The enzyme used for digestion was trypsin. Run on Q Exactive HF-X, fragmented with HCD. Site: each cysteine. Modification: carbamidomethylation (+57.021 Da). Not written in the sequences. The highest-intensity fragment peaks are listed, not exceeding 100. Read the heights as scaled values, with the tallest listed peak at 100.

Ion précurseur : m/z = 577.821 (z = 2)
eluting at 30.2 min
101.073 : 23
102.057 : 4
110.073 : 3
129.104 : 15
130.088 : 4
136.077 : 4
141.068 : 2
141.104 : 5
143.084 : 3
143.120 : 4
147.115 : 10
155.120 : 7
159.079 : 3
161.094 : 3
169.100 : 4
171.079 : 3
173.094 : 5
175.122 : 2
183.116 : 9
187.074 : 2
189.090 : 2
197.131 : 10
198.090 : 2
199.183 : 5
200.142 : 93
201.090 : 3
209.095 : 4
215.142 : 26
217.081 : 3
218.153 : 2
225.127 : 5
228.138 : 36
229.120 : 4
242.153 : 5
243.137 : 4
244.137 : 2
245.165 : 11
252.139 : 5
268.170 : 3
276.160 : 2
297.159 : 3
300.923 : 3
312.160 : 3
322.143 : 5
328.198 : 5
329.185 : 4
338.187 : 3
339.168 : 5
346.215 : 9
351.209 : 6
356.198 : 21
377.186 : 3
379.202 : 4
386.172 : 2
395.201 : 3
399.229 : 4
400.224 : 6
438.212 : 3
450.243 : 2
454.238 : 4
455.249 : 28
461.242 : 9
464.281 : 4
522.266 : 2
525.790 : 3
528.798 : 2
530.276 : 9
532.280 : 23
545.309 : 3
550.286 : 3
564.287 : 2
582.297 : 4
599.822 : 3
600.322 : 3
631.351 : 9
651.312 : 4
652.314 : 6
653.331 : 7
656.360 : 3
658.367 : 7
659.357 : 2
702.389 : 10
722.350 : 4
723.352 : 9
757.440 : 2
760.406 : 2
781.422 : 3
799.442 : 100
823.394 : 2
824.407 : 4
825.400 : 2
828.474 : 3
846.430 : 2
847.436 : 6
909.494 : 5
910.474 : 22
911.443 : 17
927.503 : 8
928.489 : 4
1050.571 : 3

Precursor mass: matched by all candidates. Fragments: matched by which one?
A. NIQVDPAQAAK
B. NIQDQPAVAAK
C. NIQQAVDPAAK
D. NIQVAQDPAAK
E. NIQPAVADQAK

Answer E: NIQPAVADQAK. Matched b and y ions per candidate: 7 for A, 7 for B, 7 for C, 7 for D and 12 for E.

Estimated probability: 99%
Matched peaks: 147.115 (y1+), 218.153 (y2+), 346.215 (y3+), 461.242 (y4+), 532.280 (y5+), 631.351 (y6+), 702.389 (y7+), 799.442 (y8+), 400.224 (y8++), 927.503 (y9+), 228.138 (b2+), 356.198 (b3+), 129.104 (y1-H2O+), 130.088 (y1-NH3+), 329.185 (y3-NH3+), 909.494 (y9-H2O+), 910.474 (y9-NH3+), 455.249 (y9-H2O++), 338.187 (b3-H2O+), 339.168 (b3-NH3+), 200.142 (a2+), 141.104 (PA-CO internal), 159.079 (AD-CO internal), 169.100 (PA internal), 187.074 (AD internal), 242.153 (IQ internal), 268.170 (PAV internal), 297.159 (QPA internal), 386.172 (ADQA internal), 454.238 (PAVAD internal), 582.297 (PAVADQ internal), 101.073 (imm Q)
Probably co-isolated: ELSTAEM[Oxidation]VEK, 2+, precursor 576.78. Ions: 243.137 (b2+), 276.160 (y2+), 522.266 (y4+), 651.312 (y5+), 722.350 (y6+), 823.394 (y7+)